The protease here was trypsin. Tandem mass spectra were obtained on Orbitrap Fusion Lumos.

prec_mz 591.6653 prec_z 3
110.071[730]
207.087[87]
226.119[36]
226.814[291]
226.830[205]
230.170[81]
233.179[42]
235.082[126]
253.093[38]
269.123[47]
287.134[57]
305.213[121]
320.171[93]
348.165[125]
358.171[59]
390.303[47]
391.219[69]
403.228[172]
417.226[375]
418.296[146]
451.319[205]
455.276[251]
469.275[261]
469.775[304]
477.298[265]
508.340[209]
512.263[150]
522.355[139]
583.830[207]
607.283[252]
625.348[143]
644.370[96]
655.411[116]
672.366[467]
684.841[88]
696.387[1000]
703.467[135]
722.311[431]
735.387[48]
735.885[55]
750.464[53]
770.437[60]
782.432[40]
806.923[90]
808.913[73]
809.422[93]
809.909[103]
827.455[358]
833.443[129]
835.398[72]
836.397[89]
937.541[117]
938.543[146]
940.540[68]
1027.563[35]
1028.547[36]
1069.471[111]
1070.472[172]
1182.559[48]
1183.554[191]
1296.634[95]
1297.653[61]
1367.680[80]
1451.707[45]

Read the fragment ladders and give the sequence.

The neutral mass calculated from the precursor m/z 591.6653 and charge 3+ is 1771.974 Da.

y ions in order from the C-terminus, measured from water plus a proton (19.018):
y1 451.319: +432.301 = K(+304.21)
y2 508.340: +57.021 = G
y3 655.411: +147.071 = F
y4 770.437: +115.026 = D
y5 827.455: +57.018 = G
y6 940.540: +113.085 = L/I
Intact peptide (MH+) less the final y ion: 832.44 = residues not identified by this step

b fragments, read from the N-terminus, starting with one proton (1.007):
b1 418.296: +417.289 = L/I with the terminal +304.21
b3 696.387: +278.091 = tentatively D + Y, or F + M, or M + M(+15.99), order unknown
b4 833.443: +137.056 = H

These steps get as far as (tmtpro)-L(278.091 Da)HLGDFGK(tmtpro), leaving the gaps open. Leu and Ile weigh the same, so both are written L.

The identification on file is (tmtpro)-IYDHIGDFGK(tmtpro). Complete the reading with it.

YD accounts for the 278.091 gap (calc. 278.090).
Calculated mass 1771.975 Da; observed 1771.974 Da.

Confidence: very strong
Assignments: 110.071 immonium H, 305.213 cleaved tag, 390.303 a1+, 417.226 b4++, 418.296 b1+, 451.319 y1+, 508.340 y2+, 655.411 y3+, 696.387 b3+, 770.437 y4+, 827.455 y5+, 833.443 b4+, 940.540 y6+